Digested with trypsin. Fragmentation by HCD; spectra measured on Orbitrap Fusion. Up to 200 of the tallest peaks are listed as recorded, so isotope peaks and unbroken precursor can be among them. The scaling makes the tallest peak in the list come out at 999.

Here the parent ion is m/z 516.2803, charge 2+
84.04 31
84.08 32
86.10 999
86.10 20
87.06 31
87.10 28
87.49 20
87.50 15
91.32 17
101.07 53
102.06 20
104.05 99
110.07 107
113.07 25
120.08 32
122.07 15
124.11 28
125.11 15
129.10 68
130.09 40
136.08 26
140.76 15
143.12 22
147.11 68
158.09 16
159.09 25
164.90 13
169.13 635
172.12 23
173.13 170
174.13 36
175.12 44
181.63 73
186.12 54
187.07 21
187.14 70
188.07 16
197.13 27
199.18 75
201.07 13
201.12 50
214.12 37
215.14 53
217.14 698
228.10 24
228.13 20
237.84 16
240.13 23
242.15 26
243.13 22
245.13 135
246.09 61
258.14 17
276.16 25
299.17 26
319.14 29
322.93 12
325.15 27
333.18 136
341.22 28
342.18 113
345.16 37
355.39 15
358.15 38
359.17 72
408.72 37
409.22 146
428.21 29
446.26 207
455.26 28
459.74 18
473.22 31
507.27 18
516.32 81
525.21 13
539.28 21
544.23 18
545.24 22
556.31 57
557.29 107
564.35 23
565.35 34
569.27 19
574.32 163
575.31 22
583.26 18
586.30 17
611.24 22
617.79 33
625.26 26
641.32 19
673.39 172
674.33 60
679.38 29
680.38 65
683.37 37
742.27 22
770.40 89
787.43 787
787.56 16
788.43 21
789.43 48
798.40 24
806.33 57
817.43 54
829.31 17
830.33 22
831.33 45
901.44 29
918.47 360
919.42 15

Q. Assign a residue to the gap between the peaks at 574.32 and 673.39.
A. Observed difference: 99.07. Matching residue: valine (V). Residue mass: 99.07.

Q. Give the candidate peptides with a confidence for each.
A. IMNVQLGEK
Reliability: 99%

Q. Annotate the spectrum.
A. y_1 147.11; y_2 276.16; y_3 333.18; y_4 446.26; y_5 574.32; y_6 673.39; y_7 787.43; y_8 918.47; y_8^2 459.74; b_2 245.13; b_3 359.17; b_5 586.30; y_1-H2O 129.10; y_1-NH3 130.09; y_2-H2O 258.14; y_5-H2O 556.31; y_5-NH3 557.29; y_7-NH3 770.40; y_8-NH3 901.44; b_5-NH3 569.27; a_2 217.14; p-H2O^2 507.27; int. NV-CO 186.12; int. GE 187.07; int. NV 214.12; int. VQ 228.13; int. QL 242.15; int. MN 246.09; int. QLG 299.17; int. VQL 341.22; int. NVQ 342.18; int. MNV 345.16; int. QLGE 428.21; int. NVQL 455.26; int. MNVQ 473.22; imm E-H2O 84.04; imm K-NH3 84.08; imm L/I 86.10; imm N 87.06; imm Q 101.07; imm E 102.06; imm M 104.05; imm L/I iso1 87.10; y_7 iso1 788.43

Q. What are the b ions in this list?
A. b2, b3 and b5.

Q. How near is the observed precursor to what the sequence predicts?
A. The calculated m/z is 516.2813, so the error is -2.0 ppm.